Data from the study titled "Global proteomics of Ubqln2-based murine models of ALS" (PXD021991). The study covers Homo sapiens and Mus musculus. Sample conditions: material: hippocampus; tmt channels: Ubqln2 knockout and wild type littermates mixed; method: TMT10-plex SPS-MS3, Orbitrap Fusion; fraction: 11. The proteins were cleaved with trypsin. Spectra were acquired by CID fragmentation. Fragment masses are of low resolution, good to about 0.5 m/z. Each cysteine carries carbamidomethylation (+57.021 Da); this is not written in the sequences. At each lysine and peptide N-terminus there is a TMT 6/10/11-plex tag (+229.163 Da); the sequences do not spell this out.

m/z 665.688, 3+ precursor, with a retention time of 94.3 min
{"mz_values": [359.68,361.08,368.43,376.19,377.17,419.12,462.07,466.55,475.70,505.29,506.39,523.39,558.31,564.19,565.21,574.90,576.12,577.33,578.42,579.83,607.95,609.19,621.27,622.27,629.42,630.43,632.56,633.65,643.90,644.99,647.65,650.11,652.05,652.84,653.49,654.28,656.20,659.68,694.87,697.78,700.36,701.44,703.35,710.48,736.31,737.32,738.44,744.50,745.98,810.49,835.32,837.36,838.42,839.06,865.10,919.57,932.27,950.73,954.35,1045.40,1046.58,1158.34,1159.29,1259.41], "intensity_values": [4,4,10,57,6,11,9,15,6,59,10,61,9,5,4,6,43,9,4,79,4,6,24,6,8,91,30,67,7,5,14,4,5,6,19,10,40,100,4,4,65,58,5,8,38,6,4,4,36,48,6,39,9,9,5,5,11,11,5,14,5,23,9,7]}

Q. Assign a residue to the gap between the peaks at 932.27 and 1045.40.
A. They sit 113.13 apart, and that matches leucine or isoleucine (L/I) (residue mass 113.08).

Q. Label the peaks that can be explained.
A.
y1: 376.19
y2: 505.29
y3: 576.12
y4: 736.31
y5: 837.36
y5(2+): 419.12
y6: 950.73
y6(2+): 475.70
b7: 932.27
b7(2+): 466.55
b8: 1045.40
b8(2+): 523.39
b9: 1158.34
b9(2+): 579.83
b10: 1259.41
b10(2+): 630.43
b11(2+): 710.48
b12(2+): 745.98
b13(2+): 810.49
y3-H2O: 558.31
b10-H2O(2+): 621.27
precursor-H2O(3+): 659.68
y1 isotope: 377.17
y2 isotope: 506.39
y4 isotope: 737.32
y5 isotope: 838.42
b8 isotope: 1046.58
b9 isotope: 1159.29

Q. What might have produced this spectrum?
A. ESADTQALLTCAEK, 99%

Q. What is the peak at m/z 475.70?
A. At m/z 475.70: y6(2+), corresponding to the last 6 residues (LTCAEK), charge 2+.

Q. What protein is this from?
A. Transmembrane protein 44 (Tmem44, E9Q4M0, Mus musculus), residues 285 to 298.